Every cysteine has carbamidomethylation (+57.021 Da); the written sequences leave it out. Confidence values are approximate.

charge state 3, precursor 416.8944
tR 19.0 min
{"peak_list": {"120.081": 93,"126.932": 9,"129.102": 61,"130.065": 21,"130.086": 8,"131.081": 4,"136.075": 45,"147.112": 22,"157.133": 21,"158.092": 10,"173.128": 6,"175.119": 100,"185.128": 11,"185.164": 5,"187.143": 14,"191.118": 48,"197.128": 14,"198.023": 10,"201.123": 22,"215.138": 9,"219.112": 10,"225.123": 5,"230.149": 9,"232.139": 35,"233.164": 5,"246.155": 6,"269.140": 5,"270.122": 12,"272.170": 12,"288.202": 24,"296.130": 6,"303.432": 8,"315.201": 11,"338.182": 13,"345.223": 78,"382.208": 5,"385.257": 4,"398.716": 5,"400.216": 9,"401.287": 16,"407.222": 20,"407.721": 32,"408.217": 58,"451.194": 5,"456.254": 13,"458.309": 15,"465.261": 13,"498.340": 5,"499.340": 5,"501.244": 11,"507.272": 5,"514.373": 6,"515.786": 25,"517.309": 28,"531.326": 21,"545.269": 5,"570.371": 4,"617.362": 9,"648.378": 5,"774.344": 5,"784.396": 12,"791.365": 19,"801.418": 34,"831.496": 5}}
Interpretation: AFTKDNNLLGR (firm, 99%)
Formula: C54H89N17O17
Calculated monoisotopic mass: 1247.6622 Da
Error: -0.7 ppm
Explained intensity: 45%
Backbone bonds with an ion: 7 of 10
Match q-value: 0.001
Fragment ions: imm. F 120.081, y1-NH3 158.092, y1 175.119, a2 191.118, b2 219.112, int(TK) 230.149, y2 232.139, y3 345.223, y8-H2O^2 456.254, y4 458.309, y8^2 465.261, y9-NH3^2 507.272, y9^2 515.786, b5-H2O 545.269, b7-NH3 774.344, y7-NH3 784.396, b7 791.365, y7 801.418

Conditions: Proteins were digested with trypsin. Peptides were fragmented with HCD.